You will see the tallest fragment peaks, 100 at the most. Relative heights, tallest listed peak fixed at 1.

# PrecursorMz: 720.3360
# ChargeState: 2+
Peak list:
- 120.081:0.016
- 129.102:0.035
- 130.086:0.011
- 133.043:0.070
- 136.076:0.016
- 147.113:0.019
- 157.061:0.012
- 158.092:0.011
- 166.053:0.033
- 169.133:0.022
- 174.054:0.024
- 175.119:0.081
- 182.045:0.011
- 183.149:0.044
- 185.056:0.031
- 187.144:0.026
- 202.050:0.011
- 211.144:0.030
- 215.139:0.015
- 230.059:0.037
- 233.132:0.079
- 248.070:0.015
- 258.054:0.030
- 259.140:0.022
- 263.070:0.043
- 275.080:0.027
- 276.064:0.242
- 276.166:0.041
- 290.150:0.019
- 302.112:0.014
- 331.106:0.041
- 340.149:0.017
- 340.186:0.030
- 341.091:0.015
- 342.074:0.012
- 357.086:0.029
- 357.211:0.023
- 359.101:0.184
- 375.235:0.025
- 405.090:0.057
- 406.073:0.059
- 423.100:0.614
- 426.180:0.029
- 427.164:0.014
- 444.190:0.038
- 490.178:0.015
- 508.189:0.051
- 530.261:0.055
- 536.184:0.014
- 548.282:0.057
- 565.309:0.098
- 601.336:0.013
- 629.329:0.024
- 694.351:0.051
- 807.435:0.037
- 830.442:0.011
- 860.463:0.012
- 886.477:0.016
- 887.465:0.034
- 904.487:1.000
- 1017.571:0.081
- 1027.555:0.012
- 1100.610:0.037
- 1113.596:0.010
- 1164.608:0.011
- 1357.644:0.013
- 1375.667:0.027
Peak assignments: 133.043 = a1; 158.092 = y1-NH3; 175.119 = y1; 183.149 = IP-CO internal; 211.144 = IP internal; 248.070 = a2; 258.054 = b2-H2O; 259.140 = y2-NH3; 263.070 = DM[+15.9949] internal; 276.064 = b2; 276.166 = y2; 290.150 = W[+3.9949]V internal; 340.186 = PIE internal; 359.101 = b3-CH4SO; 375.235 = y3; 405.090 = b3-H2O; 423.100 = b3; 508.189 = a4; 530.261 = PIEW[+3.9949] internal; 536.184 = b4; 548.282 = y4-NH3; 565.309 = y4; 629.329 = PIEW[+3.9949]V internal; 694.351 = y5; 807.435 = y6; 886.477 = y7-H2O; 887.465 = y7-NH3; 904.487 = y7; 1017.571 = y8; 1100.610 = y9-CH4SO; 1164.608 = y9
Leading candidate: C[+57.0215]DM[+15.9949]IPIEW[+3.9949]VTR
Estimated probability: 0.90
Not ruled out: none found
PTMs: carbamidomethylation on C1, oxidation on M3 and oxidation to kynurenine on W8
Formula: C61H98N16O20S2
Theoretical neutral mass: 1438.6585 Da
Mass error: -0.7 ppm
Share of listed intensity explained: 79%
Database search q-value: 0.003
Neutral mass: 1438.657 Da
Order taken from the database: C1-D2

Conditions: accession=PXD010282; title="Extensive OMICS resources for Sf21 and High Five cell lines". Species listed for the study: Spodoptera frugiperda and Trichoplusia ni. Experimental condition: strain: Sf21; material: cells; extract: tryptic peptides, high pH reversed-phase prefractionated; method: MaxQuant Andromeda peak list, HCD FTMS. Proteolysis: trypsin. Fragments with a clear isotope pattern were recalculated as singly charged ions.